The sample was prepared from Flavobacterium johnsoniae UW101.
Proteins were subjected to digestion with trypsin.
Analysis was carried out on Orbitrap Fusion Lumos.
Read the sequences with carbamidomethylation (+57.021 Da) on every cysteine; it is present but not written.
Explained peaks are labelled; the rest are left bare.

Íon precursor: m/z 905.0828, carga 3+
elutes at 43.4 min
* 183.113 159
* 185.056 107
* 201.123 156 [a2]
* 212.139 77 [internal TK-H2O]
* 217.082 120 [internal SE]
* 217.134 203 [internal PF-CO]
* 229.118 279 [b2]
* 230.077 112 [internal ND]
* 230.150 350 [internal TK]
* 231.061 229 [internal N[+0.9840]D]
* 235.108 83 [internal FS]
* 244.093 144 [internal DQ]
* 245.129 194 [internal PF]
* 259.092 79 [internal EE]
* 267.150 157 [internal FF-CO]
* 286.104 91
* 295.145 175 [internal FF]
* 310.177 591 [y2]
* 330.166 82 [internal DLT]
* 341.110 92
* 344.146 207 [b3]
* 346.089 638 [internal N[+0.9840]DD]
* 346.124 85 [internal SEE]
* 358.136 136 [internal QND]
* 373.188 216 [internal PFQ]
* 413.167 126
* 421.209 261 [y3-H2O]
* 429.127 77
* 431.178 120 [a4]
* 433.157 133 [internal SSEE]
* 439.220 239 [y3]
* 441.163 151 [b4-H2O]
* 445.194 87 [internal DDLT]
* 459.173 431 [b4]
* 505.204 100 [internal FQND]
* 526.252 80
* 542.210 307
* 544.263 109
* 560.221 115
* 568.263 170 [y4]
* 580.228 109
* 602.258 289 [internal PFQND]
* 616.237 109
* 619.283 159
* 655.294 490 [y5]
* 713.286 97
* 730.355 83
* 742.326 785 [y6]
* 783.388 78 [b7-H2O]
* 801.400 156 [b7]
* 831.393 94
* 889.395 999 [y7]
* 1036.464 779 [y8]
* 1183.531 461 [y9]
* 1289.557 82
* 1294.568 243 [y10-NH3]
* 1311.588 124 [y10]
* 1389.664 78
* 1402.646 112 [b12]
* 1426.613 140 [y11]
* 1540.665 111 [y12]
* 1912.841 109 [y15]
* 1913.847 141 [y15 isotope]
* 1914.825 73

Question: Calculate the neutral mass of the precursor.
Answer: It comes to 2712.227 Da, via (m/z − 1.00728) × 3.

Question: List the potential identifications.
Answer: LN[+0.9840]DDLTKPFQNDQFFFSSEEYK (prob. 0.98)

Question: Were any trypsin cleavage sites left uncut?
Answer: Missed sites: 0.